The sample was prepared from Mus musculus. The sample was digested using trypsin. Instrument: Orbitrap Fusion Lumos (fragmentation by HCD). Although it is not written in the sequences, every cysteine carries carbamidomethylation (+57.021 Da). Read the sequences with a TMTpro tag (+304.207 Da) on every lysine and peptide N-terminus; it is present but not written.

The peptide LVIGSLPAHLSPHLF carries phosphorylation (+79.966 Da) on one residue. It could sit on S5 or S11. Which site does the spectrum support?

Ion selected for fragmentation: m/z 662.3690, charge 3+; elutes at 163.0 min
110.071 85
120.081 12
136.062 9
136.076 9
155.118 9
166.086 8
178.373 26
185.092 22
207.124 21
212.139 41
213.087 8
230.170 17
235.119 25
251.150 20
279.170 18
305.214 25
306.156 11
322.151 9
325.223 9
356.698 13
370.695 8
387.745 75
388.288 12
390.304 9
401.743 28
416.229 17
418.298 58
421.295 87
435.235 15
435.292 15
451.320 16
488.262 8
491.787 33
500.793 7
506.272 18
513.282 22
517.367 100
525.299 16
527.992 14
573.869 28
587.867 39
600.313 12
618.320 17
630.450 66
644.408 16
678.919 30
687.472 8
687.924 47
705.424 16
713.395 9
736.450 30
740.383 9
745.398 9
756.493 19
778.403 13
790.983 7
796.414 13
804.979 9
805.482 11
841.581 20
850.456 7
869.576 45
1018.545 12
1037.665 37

Looking at y5 at 600.313, y6 at 713.395 and y9 at 1018.545, the match is with S5, not with S11. The modification resides on S5; written in full, LVIGS[Phospho]LPAHLSPHLF.

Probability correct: 99%
Marked peaks:
166.086,y1
279.170,y2
416.229,y3
513.282,y4
600.313,y5
713.395,y6
850.456,y7
1018.545,y9
418.298,b1
517.367,b2
630.450,b3
687.472,b4
756.493,b5-H3PO4
869.576,b6-H3PO4
1037.665,b8-H3PO4
587.867,b9-H3PO4^2
644.408,b10-H3PO4^2
687.924,b11-H3PO4^2
736.450,b12-H3PO4^2
804.979,b13-H3PO4^2
390.304,a1
185.092,int. SP
207.124,int. PH-CO
235.119,int. PH
251.150,int. HL
306.156,int. PAH
322.151,int. SPH
435.235,int. HLSP
506.272,int. PAHLS
110.071,H immonium
120.081,F immonium
305.214,whole tag
805.482,b13-H3PO4^2 iso1